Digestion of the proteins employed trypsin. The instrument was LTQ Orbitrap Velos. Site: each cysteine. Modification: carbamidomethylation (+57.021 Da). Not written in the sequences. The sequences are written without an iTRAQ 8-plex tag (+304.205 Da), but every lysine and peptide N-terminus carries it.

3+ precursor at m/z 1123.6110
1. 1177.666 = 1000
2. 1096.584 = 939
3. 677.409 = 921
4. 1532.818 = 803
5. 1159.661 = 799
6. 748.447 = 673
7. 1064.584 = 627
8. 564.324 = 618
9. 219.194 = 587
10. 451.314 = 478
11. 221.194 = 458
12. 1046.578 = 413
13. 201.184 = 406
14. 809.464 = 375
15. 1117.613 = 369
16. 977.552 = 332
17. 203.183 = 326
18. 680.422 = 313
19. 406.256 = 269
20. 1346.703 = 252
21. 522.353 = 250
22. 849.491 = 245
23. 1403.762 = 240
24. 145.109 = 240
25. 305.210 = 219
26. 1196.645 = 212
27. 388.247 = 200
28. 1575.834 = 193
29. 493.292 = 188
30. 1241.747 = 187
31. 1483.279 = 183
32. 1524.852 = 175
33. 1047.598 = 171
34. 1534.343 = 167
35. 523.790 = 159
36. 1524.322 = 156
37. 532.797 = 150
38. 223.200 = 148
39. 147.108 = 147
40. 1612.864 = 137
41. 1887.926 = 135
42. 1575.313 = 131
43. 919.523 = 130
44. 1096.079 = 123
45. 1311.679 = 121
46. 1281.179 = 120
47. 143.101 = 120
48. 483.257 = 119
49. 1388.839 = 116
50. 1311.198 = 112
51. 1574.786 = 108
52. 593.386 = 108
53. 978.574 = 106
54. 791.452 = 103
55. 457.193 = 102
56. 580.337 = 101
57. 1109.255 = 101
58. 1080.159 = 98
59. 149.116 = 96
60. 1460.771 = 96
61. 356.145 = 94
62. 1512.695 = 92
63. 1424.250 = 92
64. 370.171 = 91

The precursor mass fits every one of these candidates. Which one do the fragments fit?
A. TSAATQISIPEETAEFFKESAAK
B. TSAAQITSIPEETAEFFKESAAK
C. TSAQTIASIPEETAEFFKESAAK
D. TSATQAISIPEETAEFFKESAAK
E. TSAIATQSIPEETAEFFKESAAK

E - TSAIATQSIPEETAEFFKESAAK. Matches (b and y ions) = 18 for A, 18 for B, 18 for C, 18 for D and 23 for E.

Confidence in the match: 99%
Labelled peaks: 451.314 -> y1+, 522.353 -> y2+, 593.386 -> y3+, 680.422 -> y4+, 809.464 -> y5+, 1241.747 -> y6+, 1388.839 -> y7+, 1096.584 -> y14++, 1196.645 -> y16++, 1311.198 -> y18++, 1346.703 -> y19++, 406.256 -> b1+, 493.292 -> b2+, 564.324 -> b3+, 677.409 -> b4+, 748.447 -> b5+, 849.491 -> b6+, 977.552 -> b7+, 1064.584 -> b8+, 1177.666 -> b9+, 1403.762 -> b11+, 1532.818 -> b12+, 1424.250 -> b21++, 791.452 -> y5-H2O+, 1046.578 -> b8-H2O+, 1159.661 -> b9-H2O+, 1117.613 -> precursor-H2O+++, 356.145 -> internal-PEE, 457.193 -> internal-PEET, 305.210 -> intact tag